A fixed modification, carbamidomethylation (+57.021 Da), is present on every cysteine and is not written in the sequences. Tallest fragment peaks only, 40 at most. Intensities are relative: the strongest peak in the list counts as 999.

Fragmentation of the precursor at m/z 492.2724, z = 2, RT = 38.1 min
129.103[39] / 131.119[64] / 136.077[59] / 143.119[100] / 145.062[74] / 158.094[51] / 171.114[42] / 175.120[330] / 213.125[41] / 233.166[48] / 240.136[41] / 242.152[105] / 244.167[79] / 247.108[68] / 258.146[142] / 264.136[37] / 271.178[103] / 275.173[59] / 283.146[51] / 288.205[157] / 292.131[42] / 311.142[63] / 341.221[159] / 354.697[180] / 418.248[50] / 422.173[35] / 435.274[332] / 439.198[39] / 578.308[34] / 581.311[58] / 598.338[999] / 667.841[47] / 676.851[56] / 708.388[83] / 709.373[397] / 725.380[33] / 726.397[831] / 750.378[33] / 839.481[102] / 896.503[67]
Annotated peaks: immonium Y (136.08) | GL-CO internal (143.12) | b(2) (145.06) | y(1)-NH3 (158.09) | GL internal (171.11) | y(1) (175.12) | b(3)-H2O (240.14) | LQ internal (242.15) | b(3) (258.15) | QY-CO internal (264.14) | y(2)-NH3 (271.18) | YF-CO internal (283.15) | y(2) (288.21) | QY internal (292.13) | YF internal (311.14) | y(3)-NH3 (418.25) | y(3) (435.27) | QYF internal (439.20) | y(4)-NH3 (581.31) | y(4) (598.34) | y(5)-NH3 (709.37) | y(5) (726.40) | y(6) (839.48) | y(7) (896.50)
Leading candidate: SGLQYFLR [confident, 99%]
Calculated monoisotopic mass: 982.5236 Da | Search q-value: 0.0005 | From protein: Gamma-crystallin D (CRYGD, P07320) | Protein positions: 52-59 | Peptide ends: one end was not made by the enzyme

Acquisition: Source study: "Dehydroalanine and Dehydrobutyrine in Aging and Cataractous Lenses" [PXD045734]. Derived from Homo sapiens. The peptides come from proteins digested with trypsin. The peptide ions were fragmented by HCD; the mass spectrometer was Q Exactive.